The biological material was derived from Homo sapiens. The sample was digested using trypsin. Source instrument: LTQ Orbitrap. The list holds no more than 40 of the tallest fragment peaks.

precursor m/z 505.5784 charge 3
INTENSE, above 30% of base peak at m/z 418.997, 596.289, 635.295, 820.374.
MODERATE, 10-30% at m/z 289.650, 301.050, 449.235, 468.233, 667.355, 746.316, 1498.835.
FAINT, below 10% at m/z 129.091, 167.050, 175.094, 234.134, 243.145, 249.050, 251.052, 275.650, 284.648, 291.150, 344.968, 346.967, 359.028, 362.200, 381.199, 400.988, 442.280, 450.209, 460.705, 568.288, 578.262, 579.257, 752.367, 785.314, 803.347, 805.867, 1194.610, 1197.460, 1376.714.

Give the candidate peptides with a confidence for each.
#1 SRHSQVGQGESAGSK - 99%

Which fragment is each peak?
362.200 = y4, 381.199 = b3, 449.235 = y5, 468.233 = b4, 579.257 = b5-NH3, 596.289 = b5, 635.295 = y7, 752.367 = b7, 803.347 = y9-NH3, 820.374 = y9